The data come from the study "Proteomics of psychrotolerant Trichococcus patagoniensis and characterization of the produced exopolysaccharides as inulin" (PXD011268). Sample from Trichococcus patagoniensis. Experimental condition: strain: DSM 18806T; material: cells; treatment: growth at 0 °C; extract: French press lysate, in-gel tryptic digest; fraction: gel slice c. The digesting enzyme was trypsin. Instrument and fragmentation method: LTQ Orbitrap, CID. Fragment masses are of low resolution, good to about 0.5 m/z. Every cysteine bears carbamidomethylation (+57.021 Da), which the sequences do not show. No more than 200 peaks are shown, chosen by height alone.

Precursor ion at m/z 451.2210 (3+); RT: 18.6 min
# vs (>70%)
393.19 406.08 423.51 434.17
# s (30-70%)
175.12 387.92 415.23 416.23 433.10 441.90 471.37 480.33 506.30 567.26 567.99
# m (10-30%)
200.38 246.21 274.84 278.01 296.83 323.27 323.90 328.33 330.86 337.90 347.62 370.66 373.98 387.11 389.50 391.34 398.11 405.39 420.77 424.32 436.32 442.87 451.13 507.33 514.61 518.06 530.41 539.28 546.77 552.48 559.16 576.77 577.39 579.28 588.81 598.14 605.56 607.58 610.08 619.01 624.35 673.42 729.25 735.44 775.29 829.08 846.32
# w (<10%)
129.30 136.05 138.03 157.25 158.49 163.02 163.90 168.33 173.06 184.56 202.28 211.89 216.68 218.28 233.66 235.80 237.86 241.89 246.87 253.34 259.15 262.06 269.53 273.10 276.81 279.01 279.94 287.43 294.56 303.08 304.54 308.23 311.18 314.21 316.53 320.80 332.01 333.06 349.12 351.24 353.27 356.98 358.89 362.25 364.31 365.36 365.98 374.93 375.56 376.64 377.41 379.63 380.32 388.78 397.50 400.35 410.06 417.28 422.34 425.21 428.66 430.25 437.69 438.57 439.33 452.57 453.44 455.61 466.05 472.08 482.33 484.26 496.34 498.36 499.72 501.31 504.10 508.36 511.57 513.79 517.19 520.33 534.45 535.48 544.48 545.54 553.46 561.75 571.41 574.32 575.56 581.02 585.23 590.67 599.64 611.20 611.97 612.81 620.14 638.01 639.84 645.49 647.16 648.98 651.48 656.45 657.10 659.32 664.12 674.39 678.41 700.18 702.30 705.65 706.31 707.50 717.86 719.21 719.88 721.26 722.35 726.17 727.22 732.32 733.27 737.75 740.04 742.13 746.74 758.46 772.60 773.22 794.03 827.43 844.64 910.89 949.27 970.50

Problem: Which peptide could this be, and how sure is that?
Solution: NCKENEAIFAR (99%)

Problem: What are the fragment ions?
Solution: 175.12 (y1); 202.28 (b3++); 246.21 (y2); 323.90 (b5++); 387.92 (b6++); 393.19 (y3); 423.51 (b7++); 471.37 (b8-H2O++); 480.33 (b8++); 506.30 (y4); 507.33 (y4 iso1); 539.28 (y9++); 577.39 (y5); 775.29 (b6); 846.32 (b7)

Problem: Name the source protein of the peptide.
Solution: Wyosine [tRNA(Phe)-imidazoG37] synthetase (Radical SAM superfamily) (C8U37_10851, A0A2T5IKY2), residues 277 to 287.

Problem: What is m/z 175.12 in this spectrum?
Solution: m/z 175.12: y1, the last residue (R), charge 1+.